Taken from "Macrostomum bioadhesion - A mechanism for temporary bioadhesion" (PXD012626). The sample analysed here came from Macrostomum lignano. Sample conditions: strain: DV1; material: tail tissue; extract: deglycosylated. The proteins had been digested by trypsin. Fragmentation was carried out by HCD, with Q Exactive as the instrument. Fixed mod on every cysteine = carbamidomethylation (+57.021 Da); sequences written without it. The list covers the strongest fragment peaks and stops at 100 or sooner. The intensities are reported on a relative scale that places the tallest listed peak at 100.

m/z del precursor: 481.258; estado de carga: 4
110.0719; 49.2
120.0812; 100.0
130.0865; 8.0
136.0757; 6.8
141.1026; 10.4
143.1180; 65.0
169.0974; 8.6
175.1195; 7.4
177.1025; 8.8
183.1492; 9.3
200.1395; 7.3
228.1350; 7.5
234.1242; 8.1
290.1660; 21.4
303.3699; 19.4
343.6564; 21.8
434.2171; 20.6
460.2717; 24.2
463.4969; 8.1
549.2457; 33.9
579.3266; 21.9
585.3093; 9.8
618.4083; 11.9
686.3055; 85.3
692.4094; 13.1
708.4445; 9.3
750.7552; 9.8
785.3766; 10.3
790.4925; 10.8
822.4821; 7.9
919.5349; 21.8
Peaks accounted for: 175.12 = y1, 434.22 = y3, 549.25 = y4, 686.31 = y5, 343.66 = y5++, 785.38 = y6, 585.31 = y14+++, 463.50 = y15++++, 169.10 = b2, 141.10 = a2, 200.14 = int. LN-CO, 228.14 = int. LN, 579.33 = int. PIRPD, 692.41 = int. PIRPDI, 110.07 = immonium H, 120.08 = immonium F
Peptide matches:
1) APIRPDILNFVHDQMR: good, 90%
Mods: none; Elemental formula: C85H136N26O23S; Monoisotopic mass: 1920.9992 Da; Explained intensity: 63%; Backbone bonds with an ion: 7 of 15; Neutral mass: 1921.003 Da